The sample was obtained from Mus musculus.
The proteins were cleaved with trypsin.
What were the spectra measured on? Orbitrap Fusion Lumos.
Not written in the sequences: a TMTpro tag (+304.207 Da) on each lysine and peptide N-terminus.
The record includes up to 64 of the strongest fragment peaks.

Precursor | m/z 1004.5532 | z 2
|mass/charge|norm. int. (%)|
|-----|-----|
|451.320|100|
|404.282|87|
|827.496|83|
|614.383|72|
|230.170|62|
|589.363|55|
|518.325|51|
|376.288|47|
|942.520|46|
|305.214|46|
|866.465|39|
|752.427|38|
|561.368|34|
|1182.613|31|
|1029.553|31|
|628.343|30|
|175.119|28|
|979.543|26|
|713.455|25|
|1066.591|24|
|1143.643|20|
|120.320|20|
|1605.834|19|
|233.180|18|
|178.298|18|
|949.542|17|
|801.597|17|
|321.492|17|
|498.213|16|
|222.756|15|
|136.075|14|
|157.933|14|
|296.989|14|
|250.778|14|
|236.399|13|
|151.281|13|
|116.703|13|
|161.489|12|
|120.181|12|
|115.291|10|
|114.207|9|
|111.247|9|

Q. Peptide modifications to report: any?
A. No.

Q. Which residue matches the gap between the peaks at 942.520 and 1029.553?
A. Observed difference: 87.033. Matching residue: serine (S). Residue mass: 87.032.

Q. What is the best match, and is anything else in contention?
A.
1) VNAYNLSDNVYK (near certain)

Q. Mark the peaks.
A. 451.320 [y1] | 614.383 [y2] | 713.455 [y3] | 827.496 [y4] | 942.520 [y5] | 1029.553 [y6] | 404.282 [b1] | 518.325 [b2] | 589.363 [b3] | 752.427 [b4] | 866.465 [b5] | 979.543 [b6] | 1066.591 [b7] | 376.288 [a1] | 561.368 [a3] | 136.075 [immonium Y] | 305.214 [intact tag]